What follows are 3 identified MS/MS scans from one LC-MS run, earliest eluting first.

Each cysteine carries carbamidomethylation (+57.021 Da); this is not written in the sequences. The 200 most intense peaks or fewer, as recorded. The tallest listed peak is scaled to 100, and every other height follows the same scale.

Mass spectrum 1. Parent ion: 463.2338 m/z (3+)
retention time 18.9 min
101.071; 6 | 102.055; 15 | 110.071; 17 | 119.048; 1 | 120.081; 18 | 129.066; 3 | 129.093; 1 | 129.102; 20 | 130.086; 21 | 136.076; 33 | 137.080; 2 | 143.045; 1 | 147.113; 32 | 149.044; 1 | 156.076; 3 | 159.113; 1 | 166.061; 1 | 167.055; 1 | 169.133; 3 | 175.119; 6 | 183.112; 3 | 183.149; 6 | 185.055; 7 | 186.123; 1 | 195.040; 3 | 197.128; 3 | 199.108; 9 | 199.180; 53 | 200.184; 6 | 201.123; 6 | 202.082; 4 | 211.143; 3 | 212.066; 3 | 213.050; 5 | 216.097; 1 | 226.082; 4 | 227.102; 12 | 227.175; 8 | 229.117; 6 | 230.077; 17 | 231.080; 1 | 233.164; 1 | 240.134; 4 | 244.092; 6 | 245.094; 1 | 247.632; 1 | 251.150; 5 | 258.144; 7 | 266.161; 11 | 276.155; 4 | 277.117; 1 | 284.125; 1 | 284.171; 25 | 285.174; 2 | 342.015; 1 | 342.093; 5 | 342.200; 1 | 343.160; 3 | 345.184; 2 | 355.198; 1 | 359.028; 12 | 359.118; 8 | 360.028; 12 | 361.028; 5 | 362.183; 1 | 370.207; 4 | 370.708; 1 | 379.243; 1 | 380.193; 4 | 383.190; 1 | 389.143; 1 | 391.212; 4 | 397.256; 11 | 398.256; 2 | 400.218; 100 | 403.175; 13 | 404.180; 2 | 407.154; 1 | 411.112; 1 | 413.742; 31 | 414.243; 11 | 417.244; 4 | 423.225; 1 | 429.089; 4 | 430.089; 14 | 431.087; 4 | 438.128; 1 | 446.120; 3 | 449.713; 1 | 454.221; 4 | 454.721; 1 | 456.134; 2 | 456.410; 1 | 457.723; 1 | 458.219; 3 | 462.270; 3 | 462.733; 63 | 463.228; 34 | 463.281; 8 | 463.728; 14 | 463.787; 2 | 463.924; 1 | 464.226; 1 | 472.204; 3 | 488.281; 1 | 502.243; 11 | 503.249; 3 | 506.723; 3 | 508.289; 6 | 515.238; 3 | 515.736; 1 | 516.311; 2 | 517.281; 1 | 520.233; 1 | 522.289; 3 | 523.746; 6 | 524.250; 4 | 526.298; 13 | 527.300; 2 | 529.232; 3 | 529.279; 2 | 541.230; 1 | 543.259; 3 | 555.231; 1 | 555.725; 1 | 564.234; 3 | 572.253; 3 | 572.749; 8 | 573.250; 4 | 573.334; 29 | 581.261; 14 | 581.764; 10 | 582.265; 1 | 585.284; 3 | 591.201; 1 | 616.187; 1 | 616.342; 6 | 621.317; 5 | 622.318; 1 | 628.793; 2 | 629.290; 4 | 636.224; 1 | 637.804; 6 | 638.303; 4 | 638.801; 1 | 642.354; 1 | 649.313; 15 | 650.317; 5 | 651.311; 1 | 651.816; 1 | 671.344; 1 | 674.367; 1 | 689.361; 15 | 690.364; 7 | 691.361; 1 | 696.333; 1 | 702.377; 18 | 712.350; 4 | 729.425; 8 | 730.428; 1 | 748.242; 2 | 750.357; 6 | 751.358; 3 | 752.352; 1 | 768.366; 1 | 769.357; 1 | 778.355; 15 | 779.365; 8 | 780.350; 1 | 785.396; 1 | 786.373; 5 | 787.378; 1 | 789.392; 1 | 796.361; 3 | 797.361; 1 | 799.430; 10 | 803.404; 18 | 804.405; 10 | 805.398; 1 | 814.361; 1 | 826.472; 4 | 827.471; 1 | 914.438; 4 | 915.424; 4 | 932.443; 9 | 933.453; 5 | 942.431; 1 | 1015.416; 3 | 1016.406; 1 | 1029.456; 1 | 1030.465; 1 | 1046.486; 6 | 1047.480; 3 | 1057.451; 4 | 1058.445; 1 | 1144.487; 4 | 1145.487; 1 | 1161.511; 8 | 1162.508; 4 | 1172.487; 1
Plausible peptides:
1. IIDNENYEIHK	99%
Intensity explained: 39% | Measured neutral mass: 1386.680 Da | Residues the ladder does not order: none
Assigned peaks:
102.055 → immonium E
110.071 → immonium H
129.102 → y1-H2O
130.086 → y1-NH3
136.076 → immonium Y
137.080 → immonium Y isotope
147.113 → y1
199.180 → a2
200.184 → a2 isotope
227.175 → b2
266.161 → y2-H2O
284.171 → y2
285.174 → y2 isotope
342.200 → b3
343.160 → int IDN
345.184 → y5^2
359.118 → int DNE
362.183 → int EIH-H2O
379.243 → y3-H2O
380.193 → int EIH
389.143 → int ENY-H2O
397.256 → y3
398.256 → y3 isotope
407.154 → int ENY
457.723 → y7-H2O^2
472.204 → int IDNE
508.289 → y4-H2O
515.238 → y8-NH3^2
515.736 → y8-NH3^2 isotope
523.746 → y8^2
524.250 → y8^2 isotope
526.298 → y4
527.300 → y4 isotope
543.259 → int YEIH
572.253 → y9-H2O^2
572.749 → y9-NH3^2
573.250 → y9-NH3^2 isotope
581.261 → y9^2
581.764 → y9^2 isotope
582.265 → y9^2 2nd isotope
585.284 → b5
628.793 → y10-H2O^2
629.290 → y10-NH3^2
637.804 → y10^2
638.303 → y10^2 isotope
638.801 → y10^2 2nd isotope
671.344 → y5-H2O
689.361 → y5
690.364 → y5 isotope
785.396 → y6-H2O
786.373 → y6-NH3
787.378 → y6-NH3 isotope
803.404 → y6
804.405 → y6 isotope
914.438 → y7-H2O
915.424 → y7-NH3
932.443 → y7
933.453 → y7 isotope
1029.456 → y8-NH3
1030.465 → y8-NH3 isotope
1046.486 → y8
1144.487 → y9-NH3
1145.487 → y9-NH3 isotope
1161.511 → y9
1162.508 → y9 isotope

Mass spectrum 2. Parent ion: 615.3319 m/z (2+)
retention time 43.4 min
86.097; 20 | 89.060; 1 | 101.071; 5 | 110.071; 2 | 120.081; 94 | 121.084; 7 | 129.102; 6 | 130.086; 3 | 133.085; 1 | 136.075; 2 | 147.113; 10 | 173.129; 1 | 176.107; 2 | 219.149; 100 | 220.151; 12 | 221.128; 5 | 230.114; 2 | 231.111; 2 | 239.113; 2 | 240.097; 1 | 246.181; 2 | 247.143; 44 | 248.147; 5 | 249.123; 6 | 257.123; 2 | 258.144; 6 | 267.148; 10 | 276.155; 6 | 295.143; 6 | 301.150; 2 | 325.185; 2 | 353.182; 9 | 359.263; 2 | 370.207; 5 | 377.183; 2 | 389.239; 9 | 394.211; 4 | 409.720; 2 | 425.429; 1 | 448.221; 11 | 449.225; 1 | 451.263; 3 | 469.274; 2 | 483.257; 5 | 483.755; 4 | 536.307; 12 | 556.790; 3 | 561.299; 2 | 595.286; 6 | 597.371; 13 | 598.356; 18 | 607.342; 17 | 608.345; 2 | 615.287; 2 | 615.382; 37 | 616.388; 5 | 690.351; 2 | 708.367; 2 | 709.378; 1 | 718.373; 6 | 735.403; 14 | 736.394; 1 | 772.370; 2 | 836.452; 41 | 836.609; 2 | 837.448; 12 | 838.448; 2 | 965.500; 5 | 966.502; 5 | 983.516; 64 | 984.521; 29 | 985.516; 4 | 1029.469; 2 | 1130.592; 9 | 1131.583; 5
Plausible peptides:
1. VFFTQAFIEK	99%
Intensity explained: 82% | Measured neutral mass: 1228.649 Da | Residues the ladder does not order: none
Assigned peaks:
86.097 → immonium L/I
101.071 → immonium Q
120.081 → immonium F
121.084 → immonium F isotope
129.102 → y1-H2O
130.086 → y1-NH3
147.113 → y1
219.149 → a2
220.151 → a2 isotope
221.128 → int FT-CO
230.114 → int TQ
231.111 → int FT-H2O
247.143 → b2
248.147 → b2 isotope
249.123 → int FT
258.144 → y2-H2O
267.148 → int FF-CO
276.155 → y2
295.143 → int FF
301.150 → int TQA
377.183 → int FTQ
389.239 → y3
394.211 → b3
409.720 → y7-H2O^2
448.221 → int FTQA
449.225 → int FTQA isotope
483.257 → y8-H2O^2
483.755 → y8-H2O^2 isotope
536.307 → y4
556.790 → y9-H2O^2
607.342 → y5
608.345 → y5 isotope
718.373 → y6-NH3
735.403 → y6
836.452 → y7
837.448 → y7 isotope
838.448 → y7 2nd isotope
965.500 → y8-H2O
966.502 → y8-H2O isotope
983.516 → y8
984.521 → y8 isotope
985.516 → y8 2nd isotope
1130.592 → y9

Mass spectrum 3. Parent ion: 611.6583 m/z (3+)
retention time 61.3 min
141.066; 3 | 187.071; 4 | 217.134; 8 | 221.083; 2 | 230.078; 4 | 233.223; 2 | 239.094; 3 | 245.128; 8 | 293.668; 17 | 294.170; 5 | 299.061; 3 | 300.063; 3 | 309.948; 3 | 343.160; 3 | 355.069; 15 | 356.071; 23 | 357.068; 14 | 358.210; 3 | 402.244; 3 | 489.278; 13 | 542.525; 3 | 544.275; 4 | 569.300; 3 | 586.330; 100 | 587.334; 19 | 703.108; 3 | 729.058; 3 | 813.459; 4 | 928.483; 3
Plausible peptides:
1. GEPFITFIDNLPSLNR	90%
Intensity explained: 71% | Measured neutral mass: 1831.953 Da | Residues the ladder does not order: G1-E2, P3-I5, T6-I8, N10-L11, L14-R16
Assigned peaks:
187.071 → b2
217.134 → int PF-CO
230.078 → int DN
245.128 → int PF
293.668 → y5^2
294.170 → y5^2 isotope
343.160 → int IDN
358.210 → int PFI
402.244 → y3
489.278 → y4
544.275 → b5
569.300 → y5-NH3
586.330 → y5
587.334 → y5 isotope
813.459 → y7
928.483 → y8

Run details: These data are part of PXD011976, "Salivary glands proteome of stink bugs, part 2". The specimen is from Nezara viridula. Conditions of this sample: material: salivary glands; sex and stage: mature female; extract: soluble protein extract, trypsin digest. Cleaved with trypsin. The peptides were measured on Q Exactive Plus.